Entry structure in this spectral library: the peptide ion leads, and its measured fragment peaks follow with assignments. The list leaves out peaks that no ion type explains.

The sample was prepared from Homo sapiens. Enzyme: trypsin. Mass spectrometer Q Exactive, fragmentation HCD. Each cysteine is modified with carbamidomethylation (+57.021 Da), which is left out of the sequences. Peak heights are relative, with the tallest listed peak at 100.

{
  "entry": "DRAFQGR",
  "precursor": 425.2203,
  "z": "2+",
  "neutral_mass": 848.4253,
  "peak_list": {"157.108": [2, "y1-H2O+"],"158.092": [31, "y1-NH3+"],"175.119": [43, "y1+"],"215.114": [9, "y2-NH3+"],"232.140": [31, "y2+"],"255.109": [17, "b2-NH3+"],"272.135": [9, "b2+"],"326.147": [10, "b3-NH3+"],"343.173": [18, "b3+"],"359.194": [23, "y6-NH3++"],"360.199": [33, "y3+"],"367.706": [100, "y6++"],"416.215": [12, "parent-H2O++"],"416.707": [71, "parent-NH3++"],"462.246": [3, "a4+"],"490.240": [15, "b4+"],"507.268": [29, "y4+"],"578.305": [51, "y5+"],"618.300": [10, "b5+"]}
}
Assignment confidence: secure

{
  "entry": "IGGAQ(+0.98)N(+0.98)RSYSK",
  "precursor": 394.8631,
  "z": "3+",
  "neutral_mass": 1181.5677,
  "peak_list": {"129.102": [100, "y1-H2O+"],"130.086": [46, "y1-NH3+"],"136.076": [50, "immonium Y"],"143.118": [21, "a2+"],"147.113": [44, "y1+"],"171.113": [16, "b2+"],"234.145": [19, "y2+"],"319.154": [21, "y8+++"],"378.188": [9, "y6++"],"433.703": [8, "y7-H2O++"],"478.229": [21, "y8++"],"506.741": [34, "y9++"],"526.245": [16, "y10-H2O++"],"535.251": [67, "y10++"],"640.342": [17, "y5+"],"737.363": [8, "y6-H2O+"],"738.347": [8, "y6-NH3+"],"755.363": [45, "y6+"],"866.400": [9, "y7-H2O+"],"884.411": [20, "y7+"]}
}
Assignment confidence: secure

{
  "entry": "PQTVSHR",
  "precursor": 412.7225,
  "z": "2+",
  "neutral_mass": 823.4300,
  "peak_list": {"157.108": [1, "y1-H2O+"],"158.092": [4, "y1-NH3+"],"175.119": [35, "y1+"],"197.103": [1, "internal SH-CO"],"198.124": [20, "a2+"],"209.092": [1, "b2-NH3+"],"212.103": [1, "internal QT-H2O"],"225.098": [5, "internal SH"],"226.119": [35, "b2+"],"230.113": [1, "internal QT"],"291.162": [1, "y5-H2O++"],"295.151": [4, "y2-NH3+"],"309.155": [3, "b3-H2O+"],"310.140": [1, "b3-NH3+"],"312.178": [8, "y2+"],"327.166": [7, "b3+"],"355.190": [13, "y6-H2O++"],"355.684": [18, "y6-NH3++"],"364.194": [2, "y6++"],"382.182": [6, "y3-NH3+"],"399.210": [21, "y3+"],"403.716": [6, "parent-H2O++"],"425.214": [1, "internal TVSH"],"481.253": [2, "y4-NH3+"],"498.278": [21, "y4+"],"581.315": [4, "y5-H2O+"],"582.302": [7, "y5-NH3+"],"599.326": [100, "y5+"],"632.314": [1, "b6-H2O+"],"650.328": [2, "b6+"],"709.373": [12, "y6-H2O+"],"710.359": [23, "y6-NH3+"],"727.384": [54, "y6+"]}
}
Assignment confidence: secure

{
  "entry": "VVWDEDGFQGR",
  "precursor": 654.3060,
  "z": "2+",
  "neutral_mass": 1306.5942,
  "peak_list": {"158.093": [4, "y1-NH3+"],"159.092": [100, "immonium W"],"171.149": [92, "a2+"],"175.119": [26, "y1+"],"199.144": [27, "b2+"],"232.140": [19, "y2+"],"258.161": [4, "internal VW-CO"],"286.155": [5, "internal VW"],"302.114": [16, "internal WD"],"343.172": [5, "y3-NH3+"],"360.199": [15, "y3+"],"431.157": [4, "internal WDE"],"507.268": [10, "y4+"],"546.723": [6, "y9-NH3++"],"564.289": [63, "y5+"],"679.315": [37, "y6+"],"790.351": [11, "y7-H2O+"],"808.358": [54, "y7+"],"905.372": [4, "y8-H2O+"],"906.362": [4, "y8-NH3+"],"923.385": [73, "y8+"],"1092.439": [4, "y9-NH3+"],"1109.464": [99, "y9+"],"1208.534": [6, "y10+"]}
}
Assignment confidence: secure